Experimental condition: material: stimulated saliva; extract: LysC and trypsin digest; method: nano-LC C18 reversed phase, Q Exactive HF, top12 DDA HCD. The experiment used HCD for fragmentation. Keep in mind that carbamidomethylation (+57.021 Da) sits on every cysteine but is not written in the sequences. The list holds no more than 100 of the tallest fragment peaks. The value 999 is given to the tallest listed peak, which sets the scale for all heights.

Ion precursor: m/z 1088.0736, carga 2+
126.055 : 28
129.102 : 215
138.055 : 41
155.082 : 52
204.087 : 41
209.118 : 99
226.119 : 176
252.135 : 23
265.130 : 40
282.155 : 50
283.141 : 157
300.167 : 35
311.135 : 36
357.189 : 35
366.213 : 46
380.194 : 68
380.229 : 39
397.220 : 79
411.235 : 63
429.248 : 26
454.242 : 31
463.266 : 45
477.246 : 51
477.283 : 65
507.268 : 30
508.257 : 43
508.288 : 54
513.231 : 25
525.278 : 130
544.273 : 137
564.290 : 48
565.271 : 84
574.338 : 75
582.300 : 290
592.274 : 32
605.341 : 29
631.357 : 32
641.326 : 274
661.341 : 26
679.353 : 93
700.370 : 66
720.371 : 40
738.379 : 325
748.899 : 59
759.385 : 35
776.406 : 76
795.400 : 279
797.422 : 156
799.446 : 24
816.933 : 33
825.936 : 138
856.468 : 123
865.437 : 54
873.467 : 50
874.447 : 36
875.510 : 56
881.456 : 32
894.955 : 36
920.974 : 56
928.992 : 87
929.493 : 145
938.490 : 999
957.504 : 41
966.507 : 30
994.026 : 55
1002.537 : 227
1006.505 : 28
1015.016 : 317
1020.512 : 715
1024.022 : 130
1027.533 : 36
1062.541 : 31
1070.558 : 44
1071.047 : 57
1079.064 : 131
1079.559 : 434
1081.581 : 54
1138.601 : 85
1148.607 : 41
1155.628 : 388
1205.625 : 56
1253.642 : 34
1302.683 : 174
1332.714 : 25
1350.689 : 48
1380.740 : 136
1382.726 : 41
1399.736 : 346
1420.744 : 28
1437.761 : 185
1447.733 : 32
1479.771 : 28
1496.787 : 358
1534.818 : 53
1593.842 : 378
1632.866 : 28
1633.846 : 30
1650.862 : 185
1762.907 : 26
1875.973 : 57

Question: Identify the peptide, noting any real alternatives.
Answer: GNKPQGPPPPGKPQGPPPQGDK
Certainty: very strong

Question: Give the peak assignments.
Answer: y19++ 938.490, y10 1020.512, p-NH3++ 1079.559, b12 1155.628, y16 1593.842, y15 1496.787, y14 1399.736, y7 738.379, b21++ 1015.016, b6 582.300, y8 795.400, y6 641.326, y20++ 1002.537, y1-H2O 129.102, b15 1437.761, y17 1650.862, int PQ 226.119, y13 1302.683, b3-NH3 283.141, y16++ 797.422, y19-H2O++ 929.493, y17++ 825.936, y5 544.273, b14 1380.740, p-H2O++ 1079.064, b5 525.278, b7 679.353, b19++ 928.992, b12-NH3 1138.601, b6-NH3 565.271, b4 397.220, b8 776.406, int PPPPGK 574.338, b4-NH3 380.194, y14++ 700.370, int PPPGK 477.283, int KPQG 411.235, y15++ 748.899, y19 1875.973, y12 1205.625, y20-NH3++ 994.026, int PGKPQ 508.288, b16 1534.818, int GP 155.082, int PQGPP 477.246, b9 873.467, b3-H2O 282.155, b6-H2O 564.290, b5-NH3 508.257, b20++ 957.504, y11 1148.607, y7-H2O 720.371, int PPGK 380.229, b11 1027.533, b3 300.167, b8-NH3 759.385, y17-H2O++ 816.933, y18-NH3++ 881.456, int PPPQGD 592.274, y17-NH3 1633.846, b5-H2O 507.268, int PPGKPQ 605.341, b21-NH3++ 1006.505, y15-NH3 1479.771, b15-NH3 1420.744, b7-H2O 661.341, int GPP 252.135

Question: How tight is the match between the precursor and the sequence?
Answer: Theoretical m/z = 1088.0689, thus error = +4.3 ppm.